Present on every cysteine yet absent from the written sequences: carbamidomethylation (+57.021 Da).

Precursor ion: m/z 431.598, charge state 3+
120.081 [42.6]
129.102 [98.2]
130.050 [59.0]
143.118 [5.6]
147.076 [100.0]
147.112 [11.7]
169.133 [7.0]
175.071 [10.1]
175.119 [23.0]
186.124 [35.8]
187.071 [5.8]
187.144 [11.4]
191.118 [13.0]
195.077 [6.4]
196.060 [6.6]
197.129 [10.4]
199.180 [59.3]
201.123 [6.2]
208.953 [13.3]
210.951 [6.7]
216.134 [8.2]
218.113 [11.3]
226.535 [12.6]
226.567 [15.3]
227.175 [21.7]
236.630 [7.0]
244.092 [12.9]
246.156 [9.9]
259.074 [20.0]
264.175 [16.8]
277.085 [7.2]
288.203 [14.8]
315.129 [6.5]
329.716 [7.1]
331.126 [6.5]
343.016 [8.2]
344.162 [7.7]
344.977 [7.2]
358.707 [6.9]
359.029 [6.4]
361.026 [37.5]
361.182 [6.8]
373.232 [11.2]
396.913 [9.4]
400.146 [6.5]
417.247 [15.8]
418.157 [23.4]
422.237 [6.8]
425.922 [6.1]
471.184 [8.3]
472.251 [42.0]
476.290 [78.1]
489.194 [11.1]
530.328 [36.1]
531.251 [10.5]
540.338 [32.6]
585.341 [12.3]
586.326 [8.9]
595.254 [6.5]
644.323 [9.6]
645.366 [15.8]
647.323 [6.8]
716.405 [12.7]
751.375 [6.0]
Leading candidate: NVKPVVEVRPR
Confidence in the match: uncertain, 55%
Runners-up: none in contention
Precursor neutral mass: 1291.772 Da
Peak labels: 175.119 -> y1, 264.175 -> y4++, 476.290 -> y8++, 540.338 -> y9++, 422.237 -> b4-NH3, 186.124 -> a2, 425.922 -> parent-NH3+++

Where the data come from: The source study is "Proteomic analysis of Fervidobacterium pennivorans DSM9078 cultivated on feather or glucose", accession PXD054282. This one is from Fervidobacterium pennivorans DSM 9078. Recorded for this sample: strain: DSM 9078; genome: CP003260. The proteins had been digested by trypsin. The mass spectrometer was Orbitrap Exploris 480.